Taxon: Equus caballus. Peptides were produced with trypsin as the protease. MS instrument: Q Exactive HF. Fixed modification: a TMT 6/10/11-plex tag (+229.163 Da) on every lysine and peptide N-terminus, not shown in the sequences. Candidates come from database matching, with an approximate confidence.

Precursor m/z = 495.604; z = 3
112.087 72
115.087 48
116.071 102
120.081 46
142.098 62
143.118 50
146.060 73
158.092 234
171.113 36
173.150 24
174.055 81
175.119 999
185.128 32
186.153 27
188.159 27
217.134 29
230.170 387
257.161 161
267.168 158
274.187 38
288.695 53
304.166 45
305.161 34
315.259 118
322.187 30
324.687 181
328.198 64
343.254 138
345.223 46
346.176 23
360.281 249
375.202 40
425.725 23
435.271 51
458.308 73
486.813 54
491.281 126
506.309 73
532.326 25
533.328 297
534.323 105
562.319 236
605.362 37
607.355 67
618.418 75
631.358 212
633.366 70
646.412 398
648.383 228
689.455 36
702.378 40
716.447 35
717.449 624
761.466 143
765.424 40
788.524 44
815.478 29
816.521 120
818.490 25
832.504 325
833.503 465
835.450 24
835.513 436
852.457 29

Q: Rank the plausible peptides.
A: FGGAASGTTALFR
Probability: 99%

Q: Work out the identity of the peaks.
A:
112.09: Imm-R-NH3
120.08: Imm-F
158.09: y1-NH3
175.12: y1
230.17: intact tag
305.16: y2-NH3
322.19: y2
435.27: y3
491.28: b3
506.31: y4
534.32: a4
562.32: b4
607.36: y5
702.38: b6-H2O
765.42: y7
852.46: y8

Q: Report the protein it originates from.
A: Smoothelin like 1 (SMTNL1, F6R563), residues 347 to 359.

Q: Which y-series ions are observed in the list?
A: y1, y2, y3, y4, y5, y7 and y8.